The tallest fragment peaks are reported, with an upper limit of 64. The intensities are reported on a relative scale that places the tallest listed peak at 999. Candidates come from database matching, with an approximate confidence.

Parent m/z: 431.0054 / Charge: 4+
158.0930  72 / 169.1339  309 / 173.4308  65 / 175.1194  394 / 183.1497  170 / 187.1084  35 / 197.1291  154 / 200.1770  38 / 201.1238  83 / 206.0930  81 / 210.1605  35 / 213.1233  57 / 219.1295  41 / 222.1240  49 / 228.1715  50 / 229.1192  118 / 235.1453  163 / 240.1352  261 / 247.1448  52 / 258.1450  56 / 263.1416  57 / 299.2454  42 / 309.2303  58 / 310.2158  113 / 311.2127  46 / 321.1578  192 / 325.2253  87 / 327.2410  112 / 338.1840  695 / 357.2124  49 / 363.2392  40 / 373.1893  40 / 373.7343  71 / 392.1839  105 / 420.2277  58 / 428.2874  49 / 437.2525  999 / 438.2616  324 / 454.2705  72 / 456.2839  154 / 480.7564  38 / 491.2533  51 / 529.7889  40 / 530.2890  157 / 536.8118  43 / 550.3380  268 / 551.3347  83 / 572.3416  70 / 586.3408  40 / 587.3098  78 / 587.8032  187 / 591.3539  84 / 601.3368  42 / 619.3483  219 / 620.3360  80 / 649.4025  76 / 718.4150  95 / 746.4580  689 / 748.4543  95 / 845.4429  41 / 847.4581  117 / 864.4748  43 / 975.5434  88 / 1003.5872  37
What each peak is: [(437.2525, "y(3)"), (338.1840, "y(2)"), (746.4580, "y(6)"), (175.1194, "y(1)"), (169.1339, "internal PV-CO"), (550.3380, "y(4)"), (240.1352, "internal EK-H2O"), (619.3483, "b(5)"), (321.1578, "y(2)-NH3"), (235.1453, "internal YV-CO"), (456.2839, "b(4)"), (197.1291, "internal PV"), (229.1192, "internal VE"), (847.4581, "b(7)"), (310.2158, "b(3)-NH3"), (327.2410, "b(3)"), (392.1839, "internal VEY"), (718.4150, "b(6)"), (975.5434, "b(8)"), (325.2253, "internal KPV"), (591.3539, "a(5)"), (201.1238, "internal VE-CO"), (649.4025, "y(5)"), (158.0930, "y(1)-NH3"), (454.2705, "internal VEKP"), (373.7343, "y(6)^2"), (420.2277, "y(3)-NH3"), (309.2303, "b(3)-H2O"), (263.1416, "internal YV"), (258.1450, "internal EK"), (491.2533, "internal VVEY"), (228.1715, "b(2)"), (357.2124, "internal VEK"), (428.2874, "a(4)"), (536.8118, "b(9)^2"), (299.2454, "a(3)"), (601.3368, "b(5)-H2O"), (219.1295, "y(3)^2"), (586.3408, "b(10)^2"), (200.1770, "a(2)"), (1003.5872, "y(8)"), (210.1605, "b(2)-H2O")]
Putative IDs:
* KVVEYVEKPVIVYR: 0.99
Elemental formula: C82H133N19O21 | Intensity explained: 78% | Taxon: Fusobacterium nucleatum | Precursor neutral mass: 1719.992 Da | Specificity: one end was not made by the enzyme

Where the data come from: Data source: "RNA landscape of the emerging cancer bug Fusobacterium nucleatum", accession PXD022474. The sample under study is from Fusobacterium nucleatum subsp. nucleatum ATCC 23726. Conditions of this sample: strain: ATCC 23726. Digestion was done with trypsin. Fragmentation: HCD; instrument: Orbitrap Fusion.